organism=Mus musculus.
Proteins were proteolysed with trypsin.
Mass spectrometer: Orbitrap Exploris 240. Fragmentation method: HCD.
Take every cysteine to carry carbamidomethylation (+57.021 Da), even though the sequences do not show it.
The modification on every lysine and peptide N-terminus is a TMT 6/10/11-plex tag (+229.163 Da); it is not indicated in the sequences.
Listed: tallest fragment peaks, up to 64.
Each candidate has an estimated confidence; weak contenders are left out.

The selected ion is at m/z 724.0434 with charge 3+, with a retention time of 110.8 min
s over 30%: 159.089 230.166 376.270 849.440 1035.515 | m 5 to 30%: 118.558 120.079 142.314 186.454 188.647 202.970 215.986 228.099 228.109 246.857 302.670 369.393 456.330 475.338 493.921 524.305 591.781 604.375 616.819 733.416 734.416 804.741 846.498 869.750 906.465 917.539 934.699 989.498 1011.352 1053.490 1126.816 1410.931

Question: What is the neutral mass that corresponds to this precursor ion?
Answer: 2169.108 Da = 3 × (m/z − 1.00728).

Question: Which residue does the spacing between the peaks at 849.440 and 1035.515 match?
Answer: gap=186.075; residue=tryptophan (W); residue mass=186.079

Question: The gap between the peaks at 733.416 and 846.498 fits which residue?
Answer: Observed 113.082, residue mass 113.084, matched to leucine or isoleucine (L/I).

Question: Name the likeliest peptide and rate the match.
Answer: IIYDDWM(+15.99)AAIEEVK - near certain, 99%

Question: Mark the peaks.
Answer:
  159.089 imm. W
  230.166 whole tag
  376.270 y1
  456.330 b2
  475.338 y2
  604.375 y3
  733.416 y4
  734.416 b4
  846.498 y5
  849.440 b5
  917.539 y6
  1035.515 b6